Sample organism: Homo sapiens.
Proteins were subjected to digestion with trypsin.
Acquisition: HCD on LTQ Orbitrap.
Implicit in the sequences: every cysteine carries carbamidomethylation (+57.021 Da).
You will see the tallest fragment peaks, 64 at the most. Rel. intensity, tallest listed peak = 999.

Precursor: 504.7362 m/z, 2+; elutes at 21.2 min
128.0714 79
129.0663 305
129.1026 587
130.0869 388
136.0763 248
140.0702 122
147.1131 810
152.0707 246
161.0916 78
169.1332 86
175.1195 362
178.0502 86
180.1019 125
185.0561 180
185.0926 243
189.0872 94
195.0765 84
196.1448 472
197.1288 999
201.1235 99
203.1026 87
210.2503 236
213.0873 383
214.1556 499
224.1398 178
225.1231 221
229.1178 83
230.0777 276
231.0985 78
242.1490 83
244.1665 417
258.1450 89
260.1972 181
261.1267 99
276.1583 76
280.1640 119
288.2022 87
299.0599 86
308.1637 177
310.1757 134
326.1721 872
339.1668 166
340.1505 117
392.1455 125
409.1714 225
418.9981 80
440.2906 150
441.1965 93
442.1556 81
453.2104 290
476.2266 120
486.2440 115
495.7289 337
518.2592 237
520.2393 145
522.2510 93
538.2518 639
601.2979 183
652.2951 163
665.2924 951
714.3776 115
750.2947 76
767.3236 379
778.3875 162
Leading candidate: no reliable match